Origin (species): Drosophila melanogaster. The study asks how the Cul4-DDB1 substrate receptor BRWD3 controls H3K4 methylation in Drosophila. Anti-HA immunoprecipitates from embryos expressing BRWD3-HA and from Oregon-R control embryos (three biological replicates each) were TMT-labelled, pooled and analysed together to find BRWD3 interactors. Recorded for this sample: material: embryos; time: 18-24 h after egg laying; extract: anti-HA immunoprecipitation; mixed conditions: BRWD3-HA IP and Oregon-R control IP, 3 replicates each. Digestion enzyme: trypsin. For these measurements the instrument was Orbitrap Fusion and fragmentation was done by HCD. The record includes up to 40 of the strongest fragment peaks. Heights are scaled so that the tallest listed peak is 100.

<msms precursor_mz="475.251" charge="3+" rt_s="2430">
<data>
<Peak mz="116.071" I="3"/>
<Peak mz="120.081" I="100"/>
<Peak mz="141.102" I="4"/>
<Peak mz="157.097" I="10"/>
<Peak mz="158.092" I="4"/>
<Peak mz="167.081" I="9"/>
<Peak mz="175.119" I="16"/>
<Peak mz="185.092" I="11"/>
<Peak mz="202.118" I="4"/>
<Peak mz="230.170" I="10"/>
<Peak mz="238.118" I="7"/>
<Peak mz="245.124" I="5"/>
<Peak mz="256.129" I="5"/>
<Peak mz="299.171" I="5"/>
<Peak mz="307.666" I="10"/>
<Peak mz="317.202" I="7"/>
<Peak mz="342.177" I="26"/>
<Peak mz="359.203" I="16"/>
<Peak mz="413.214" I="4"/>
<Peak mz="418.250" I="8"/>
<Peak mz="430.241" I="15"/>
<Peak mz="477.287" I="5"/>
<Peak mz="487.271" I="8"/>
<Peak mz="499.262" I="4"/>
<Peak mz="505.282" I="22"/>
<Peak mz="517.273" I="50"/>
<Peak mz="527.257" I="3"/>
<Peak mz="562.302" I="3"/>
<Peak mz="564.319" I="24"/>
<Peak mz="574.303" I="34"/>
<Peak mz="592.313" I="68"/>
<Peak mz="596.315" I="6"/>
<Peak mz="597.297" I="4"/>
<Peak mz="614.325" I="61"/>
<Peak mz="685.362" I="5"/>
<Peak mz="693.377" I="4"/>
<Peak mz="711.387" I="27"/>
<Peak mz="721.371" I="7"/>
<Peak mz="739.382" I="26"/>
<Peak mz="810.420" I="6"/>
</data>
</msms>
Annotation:
120.081  F immonium
592.313  b4
614.325  y6
517.273  y5
574.303  b4-H2O
711.387  a5
739.382  b5
342.177  y3-NH3
564.319  a4
505.282  b3
359.203  y3
175.119  y1
430.241  y4
185.092  internal-PS
307.666  y6 2+
157.097  internal-PS-CO
230.170  cleaved tag
167.081  internal-PS-H2O
487.271  b3-H2O
418.250  b2
317.202  b1
721.371  b5-H2O
238.118  internal-APS-H2O
596.315  y6-H2O
810.420  b6
477.287  a3
245.124  y2-NH3
256.129  internal-APS
685.362  y7
158.092  y1-NH3
413.214  y4-NH3
499.262  y5-H2O
597.297  y6-NH3
Interpretation: [TMT6plex]-STSSFAPSAPSR
Assignment confidence: 99%
Modifications: a TMT 6/10/11-plex tag on the N-terminus | Elemental formula: C58[13C]4H99N16[15N]O21 | Monoisotopic mass: 1422.7306 Da | Matched intensity: 96% | Protein: LD19715p (TwdlF, Q9VMZ5) | Residues: 335-346